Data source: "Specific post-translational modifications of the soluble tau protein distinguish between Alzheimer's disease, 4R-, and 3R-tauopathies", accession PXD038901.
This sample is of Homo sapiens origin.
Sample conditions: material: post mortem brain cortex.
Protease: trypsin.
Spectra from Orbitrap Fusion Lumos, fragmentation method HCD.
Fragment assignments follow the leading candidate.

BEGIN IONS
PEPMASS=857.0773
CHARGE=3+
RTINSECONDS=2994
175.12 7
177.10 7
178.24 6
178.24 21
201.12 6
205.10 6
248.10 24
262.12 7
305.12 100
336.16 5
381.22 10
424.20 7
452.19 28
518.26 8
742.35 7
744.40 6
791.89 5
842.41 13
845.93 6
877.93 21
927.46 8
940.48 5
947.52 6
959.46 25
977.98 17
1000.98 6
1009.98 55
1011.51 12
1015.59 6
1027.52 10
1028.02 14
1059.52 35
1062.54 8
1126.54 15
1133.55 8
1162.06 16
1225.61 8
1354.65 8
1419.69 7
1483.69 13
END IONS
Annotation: 381.22 is y3 +PHK; 940.48 is y8; 1011.51 is y9 +A; 1126.54 is y10 +D; 1225.61 is y11 +V; 1354.65 is y12 +E; 1483.69 is y13 +E; 742.35 is y13++; 791.89 is y14++ +V; 842.41 is y15++ +T; 877.93 is y16++ +A; 959.46 is y17++ +Y; 1009.98 is y18++ +T; 1059.52 is y19++ +V; 248.10 is b2 +[+43.0058]-GF; 305.12 is b3 +G; 452.19 is b4 +F; 947.52 is y9-CH4SO; 1062.54 is y10-CH4SO; 1419.69 is y13-CH4SO; 845.93 is y16-CH4SO++; 927.46 is y17-CH4SO++; 977.98 is y18-CH4SO++; 1000.98 is y18-H2O++; 1027.52 is y19-CH4SO++; 424.20 is a4; 177.10 is internal FG-CO; 201.12 is internal VT; 205.10 is internal FG; 336.16 is internal TYA; 1028.02 is y19-CH4SO++ isotope
Suggested sequence: [+43.0058]-GFGFVTYATVEEVDAAM[+15.9949]NARPHK (probable, 85%); alternatively anything else (unlikely, 15%)
Elemental formula: C113H169N31O36S | Theoretical neutral mass: 2568.2067 Da | Matched intensity: 85% | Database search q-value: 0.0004 | Neutral mass: 2568.210 Da | Order not fixed by the main ion series: G1-F2, A16-R20, P21-K23